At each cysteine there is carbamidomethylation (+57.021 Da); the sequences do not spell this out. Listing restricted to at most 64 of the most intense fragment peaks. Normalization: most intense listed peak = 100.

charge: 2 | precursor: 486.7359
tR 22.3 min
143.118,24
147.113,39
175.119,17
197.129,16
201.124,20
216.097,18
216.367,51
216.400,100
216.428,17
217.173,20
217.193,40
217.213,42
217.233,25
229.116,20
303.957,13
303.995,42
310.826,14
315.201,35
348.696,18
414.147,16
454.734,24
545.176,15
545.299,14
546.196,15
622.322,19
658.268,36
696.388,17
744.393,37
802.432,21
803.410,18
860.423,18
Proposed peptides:
1. M[Oxidation]EHMLPAK (0.98)
Formula: C41H69N11O12S2 | Theoretical neutral mass: 971.4569 Da | Error: +0.4 ppm | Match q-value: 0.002 | Protein: Mitochondrial pyruvate carrier (mpc2b, Q7ZUJ3) | Taxon: Danio rerio | Stretches of unproven order: M1-E2, P6-A7
What each peak is: 147.11 [y1]; 315.20 [y3]; 696.39 [y6]; 348.70 [y6(2+)]; 414.15 [b3]; 545.18 [b4]; 658.27 [b5]; 201.12 [y2-NH3]; 454.73 [prec-CH4SO(2+)]

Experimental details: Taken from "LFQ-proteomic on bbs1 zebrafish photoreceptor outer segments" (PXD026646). The sample was prepared from Danio rerio. Enzyme: trypsin. The mass spectrometer used was Q Exactive HF, with HCD as the fragmentation method.